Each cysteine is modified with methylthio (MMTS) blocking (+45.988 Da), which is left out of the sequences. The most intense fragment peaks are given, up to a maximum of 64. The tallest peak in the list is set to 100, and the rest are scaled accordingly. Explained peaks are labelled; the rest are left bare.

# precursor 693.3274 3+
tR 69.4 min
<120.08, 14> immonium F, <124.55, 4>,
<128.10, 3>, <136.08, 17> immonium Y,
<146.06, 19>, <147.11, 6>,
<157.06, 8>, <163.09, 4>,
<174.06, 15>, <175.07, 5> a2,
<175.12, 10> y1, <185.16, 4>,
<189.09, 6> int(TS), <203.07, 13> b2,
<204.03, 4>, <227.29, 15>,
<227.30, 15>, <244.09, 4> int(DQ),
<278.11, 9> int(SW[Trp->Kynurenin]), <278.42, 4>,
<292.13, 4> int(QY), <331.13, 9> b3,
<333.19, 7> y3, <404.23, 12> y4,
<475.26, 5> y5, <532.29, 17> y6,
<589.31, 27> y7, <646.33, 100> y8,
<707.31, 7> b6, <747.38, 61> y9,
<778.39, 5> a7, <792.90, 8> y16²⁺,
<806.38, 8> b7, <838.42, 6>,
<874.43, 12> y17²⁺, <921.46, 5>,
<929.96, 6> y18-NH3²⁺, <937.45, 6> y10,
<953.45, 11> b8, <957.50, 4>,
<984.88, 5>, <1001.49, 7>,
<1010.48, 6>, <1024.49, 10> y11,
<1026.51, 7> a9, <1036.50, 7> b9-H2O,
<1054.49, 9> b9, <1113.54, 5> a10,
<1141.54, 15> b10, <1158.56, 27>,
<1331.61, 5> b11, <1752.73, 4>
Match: SDQYGRVFTSW[Trp->Kynurenin]TGGGAAASR, probability 90%
Mods: oxidation to kynurenine on W11
Molecular formula: C88H132N28O31
Bond coverage: 16 of 19
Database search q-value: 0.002
Protein match: Protease 1 (P15636)

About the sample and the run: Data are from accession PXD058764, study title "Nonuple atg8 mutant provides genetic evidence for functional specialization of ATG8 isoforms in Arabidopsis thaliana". Origin (species): Arabidopsis thaliana. Recorded for this sample: strain: Col-0; material: seedlings, 7-day-old; extract: streptavidin pull-down of biotinylated proteins, on-bead trypsin digest. Digestion was done with trypsin. Mass spectrometer: Orbitrap Exploris 480. Fragmentation method: HCD.